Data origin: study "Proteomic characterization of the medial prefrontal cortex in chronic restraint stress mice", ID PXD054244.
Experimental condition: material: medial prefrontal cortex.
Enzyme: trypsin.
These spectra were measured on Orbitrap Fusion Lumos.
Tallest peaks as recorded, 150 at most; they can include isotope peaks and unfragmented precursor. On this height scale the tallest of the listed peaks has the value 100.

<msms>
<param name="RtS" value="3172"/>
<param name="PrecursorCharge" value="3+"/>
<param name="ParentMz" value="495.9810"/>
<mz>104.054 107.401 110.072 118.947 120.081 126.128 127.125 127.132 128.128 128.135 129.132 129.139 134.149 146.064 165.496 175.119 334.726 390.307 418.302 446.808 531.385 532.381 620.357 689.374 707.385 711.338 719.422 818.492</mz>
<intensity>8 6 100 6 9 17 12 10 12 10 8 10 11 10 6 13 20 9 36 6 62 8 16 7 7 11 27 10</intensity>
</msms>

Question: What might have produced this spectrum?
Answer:
1) (+304.21)-LLHVVNAFLR, 99%

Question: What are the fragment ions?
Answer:
110.072: imm(H)
120.081: imm(F)
126.128: reporter ion
127.125: reporter ion
127.132: reporter ion
128.128: reporter ion
128.135: reporter ion
129.132: reporter ion
129.139: reporter ion
134.149: reporter ion
175.119: y1
334.726: b3(2+)
390.307: a1
418.302: b1
531.385: b2
620.357: y5
719.422: y6
818.492: y7

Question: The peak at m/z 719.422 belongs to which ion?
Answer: The m/z 719.422 peak is y6, meaning the last 6 residues (VNAFLR), charge 1+.

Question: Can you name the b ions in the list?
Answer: b1, b2 and b3.

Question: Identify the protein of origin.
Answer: Isoform 2 of Cytoplasmic FMR1-interacting protein 1 (Cyfip1, Q7TMB8-2), residues 586 to 595 (shared; other genes: 1).

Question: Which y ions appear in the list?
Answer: y1, y5, y6 and y7.